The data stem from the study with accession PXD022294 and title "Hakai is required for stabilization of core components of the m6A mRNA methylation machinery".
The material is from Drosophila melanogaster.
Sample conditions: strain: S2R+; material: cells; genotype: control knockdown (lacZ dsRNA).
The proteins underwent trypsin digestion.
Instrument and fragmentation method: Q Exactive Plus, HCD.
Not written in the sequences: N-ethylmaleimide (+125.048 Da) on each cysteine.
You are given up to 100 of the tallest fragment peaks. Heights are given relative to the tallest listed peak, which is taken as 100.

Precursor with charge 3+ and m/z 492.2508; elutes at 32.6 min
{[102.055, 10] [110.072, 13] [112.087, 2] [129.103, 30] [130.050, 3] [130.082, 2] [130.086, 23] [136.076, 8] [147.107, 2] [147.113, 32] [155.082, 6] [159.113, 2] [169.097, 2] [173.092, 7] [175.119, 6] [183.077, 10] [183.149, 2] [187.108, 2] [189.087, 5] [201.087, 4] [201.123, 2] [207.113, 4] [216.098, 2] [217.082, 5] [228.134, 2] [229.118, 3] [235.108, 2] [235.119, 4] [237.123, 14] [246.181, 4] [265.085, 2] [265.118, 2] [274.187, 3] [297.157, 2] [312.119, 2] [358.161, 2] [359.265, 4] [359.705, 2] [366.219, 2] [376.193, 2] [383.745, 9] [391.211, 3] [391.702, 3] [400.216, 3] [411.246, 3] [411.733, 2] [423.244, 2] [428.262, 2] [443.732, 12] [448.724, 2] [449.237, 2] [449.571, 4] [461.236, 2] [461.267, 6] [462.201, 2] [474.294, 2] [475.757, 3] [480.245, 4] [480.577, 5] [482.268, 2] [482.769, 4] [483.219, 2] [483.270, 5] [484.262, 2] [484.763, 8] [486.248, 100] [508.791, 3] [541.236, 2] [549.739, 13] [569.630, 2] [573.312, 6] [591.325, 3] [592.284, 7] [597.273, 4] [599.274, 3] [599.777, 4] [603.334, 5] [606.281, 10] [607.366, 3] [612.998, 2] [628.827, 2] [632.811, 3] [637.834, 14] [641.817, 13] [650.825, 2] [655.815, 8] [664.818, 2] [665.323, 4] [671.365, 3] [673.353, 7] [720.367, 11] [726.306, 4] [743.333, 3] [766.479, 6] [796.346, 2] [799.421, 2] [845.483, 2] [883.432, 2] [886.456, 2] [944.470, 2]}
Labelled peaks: a1 102.06, immonium R-17 112.09, y1-18 129.10, y1-17 130.09, y1 147.11, a2 173.09, b2-18 183.08, b2 201.09, internal DL-28 201.12, internal DL 229.12, y2 246.18, b3-18 312.12, internal EDL 358.16, y3 359.27, y6^2 366.22, y11^3 449.24, y4 474.29, parent-18^3 486.25, y8^2 508.79, b9-18^2 549.74, y9^2 573.31, y5 603.33, b10-18^2 606.28, y10-18^2 628.83, y10^2 637.83, b11-18^2 655.82, b11^2 664.82, y11^2 673.35, b6-18 726.31
Candidate: EAEEREKEDLVK
Certainty: 99%
Modifications: none; Precursor error: -0.4 ppm; Share of listed intensity explained: 53%; Bonds covered: 10 of 11; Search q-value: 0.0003; Organism: Drosophila melanogaster; Precursor neutral mass: 1473.731 Da